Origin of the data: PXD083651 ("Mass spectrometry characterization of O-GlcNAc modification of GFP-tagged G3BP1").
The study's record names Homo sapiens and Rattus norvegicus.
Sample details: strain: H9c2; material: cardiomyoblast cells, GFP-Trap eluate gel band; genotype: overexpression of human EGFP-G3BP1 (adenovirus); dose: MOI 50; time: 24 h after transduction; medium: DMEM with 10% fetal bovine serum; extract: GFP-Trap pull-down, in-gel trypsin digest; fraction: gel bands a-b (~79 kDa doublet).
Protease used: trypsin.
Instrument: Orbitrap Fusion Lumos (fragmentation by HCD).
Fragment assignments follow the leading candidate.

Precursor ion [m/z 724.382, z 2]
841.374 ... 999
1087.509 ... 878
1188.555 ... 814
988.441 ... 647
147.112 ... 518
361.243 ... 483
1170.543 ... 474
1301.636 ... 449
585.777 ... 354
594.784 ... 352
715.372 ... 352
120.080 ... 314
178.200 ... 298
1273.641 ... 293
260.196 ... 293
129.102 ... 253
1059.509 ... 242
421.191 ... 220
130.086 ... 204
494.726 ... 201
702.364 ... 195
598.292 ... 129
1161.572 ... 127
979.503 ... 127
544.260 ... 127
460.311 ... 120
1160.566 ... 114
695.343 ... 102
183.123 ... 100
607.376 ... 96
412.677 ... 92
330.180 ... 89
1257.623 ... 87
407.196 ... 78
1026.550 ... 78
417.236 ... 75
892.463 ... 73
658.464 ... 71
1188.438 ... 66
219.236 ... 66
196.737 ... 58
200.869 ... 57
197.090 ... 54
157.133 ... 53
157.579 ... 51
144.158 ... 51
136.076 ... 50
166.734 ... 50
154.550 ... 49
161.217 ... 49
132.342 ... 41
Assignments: b7 at 841.374 | b9 at 1087.509 | b10 at 1188.555 | b8 at 988.441 | y1 at 147.112 | y3 at 361.243 | b10-H2O at 1170.543 | b11 at 1301.636 | b10-H2O^2 at 585.777 | b10^2 at 594.784 | prec-H2O^2 at 715.372 | imm(F) at 120.080 | a11 at 1273.641 | y2 at 260.196 | y1-H2O at 129.102 | a9 at 1059.509 | b7^2 at 421.191 | y1-NH3 at 130.086 | b8^2 at 494.726 | b5 at 598.292 | a10 13C at 1161.572 | y8 at 979.503 | b9^2 at 544.260 | y4 at 460.311 | a10 at 1160.566 | b1 at 183.123 | y5 at 607.376 | b7-NH3^2 at 412.677
Candidates:
  (+26.02)-RTNAENEFVTIK	0.70
  other	0.30
Neutral mass: 1446.749 Da